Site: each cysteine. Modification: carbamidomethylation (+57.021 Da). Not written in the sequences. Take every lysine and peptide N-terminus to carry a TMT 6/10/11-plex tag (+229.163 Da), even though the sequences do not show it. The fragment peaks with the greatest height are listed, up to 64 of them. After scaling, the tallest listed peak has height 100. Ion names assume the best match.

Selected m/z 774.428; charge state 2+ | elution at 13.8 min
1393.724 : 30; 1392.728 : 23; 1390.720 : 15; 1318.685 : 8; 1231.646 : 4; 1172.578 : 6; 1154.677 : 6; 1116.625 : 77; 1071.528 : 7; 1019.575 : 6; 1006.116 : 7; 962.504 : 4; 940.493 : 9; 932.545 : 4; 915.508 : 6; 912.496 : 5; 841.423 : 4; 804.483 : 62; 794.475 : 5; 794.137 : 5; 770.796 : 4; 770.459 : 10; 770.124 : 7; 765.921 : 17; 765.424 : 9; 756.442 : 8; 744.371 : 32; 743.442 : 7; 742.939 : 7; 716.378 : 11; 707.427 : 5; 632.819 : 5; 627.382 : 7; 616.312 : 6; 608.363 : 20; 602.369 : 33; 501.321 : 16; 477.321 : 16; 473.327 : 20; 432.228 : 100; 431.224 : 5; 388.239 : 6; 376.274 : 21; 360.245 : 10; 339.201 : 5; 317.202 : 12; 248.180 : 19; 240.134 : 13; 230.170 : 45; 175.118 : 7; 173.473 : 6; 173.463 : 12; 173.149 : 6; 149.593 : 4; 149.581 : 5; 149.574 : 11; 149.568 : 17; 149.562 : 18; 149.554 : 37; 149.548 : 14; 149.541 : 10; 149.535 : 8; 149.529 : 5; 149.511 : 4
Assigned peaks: 230.170 intact tag, 317.202 b1, 376.274 y1, 432.228 b2, 477.321 y2, 608.363 y3, 616.312 b4, 707.427 y4, 716.378 a5, 744.371 b5, 765.424 parent-H2O++, 765.921 parent-NH3++, 804.483 y5, 841.423 b6, 912.496 a7, 915.508 y6-NH3, 932.545 y6, 940.493 b7, 1019.575 y7, 1071.528 b8, 1116.625 y8, 1172.578 b9, 1231.646 y9
What it could be:
1. SDPSQPVMTK - 99%
Chemical formula: C61[13C]8H116N14[15N]2O21S | Calculated monoisotopic mass: 1546.8431 Da | Share of listed intensity explained: 52% | Bonds covered: 9 of 9 | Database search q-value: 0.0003 | Protein's organism: Chaetomium thermophilum | Residues whose order the peaks leave open: none

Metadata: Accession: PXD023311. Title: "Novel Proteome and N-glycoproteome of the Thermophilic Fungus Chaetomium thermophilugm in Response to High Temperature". Organism: Thermochaetoides thermophila. The sample: strain: CGMCC 3.17990; material: mycelium; medium: CCM medium; time: 3 days growth; temperature: 30, 50 and 55 °C mixed in one TMT set; fraction: 18. Enzymatic digestion was performed using trypsin. Instrument: Q Exactive Plus (fragmentation by HCD).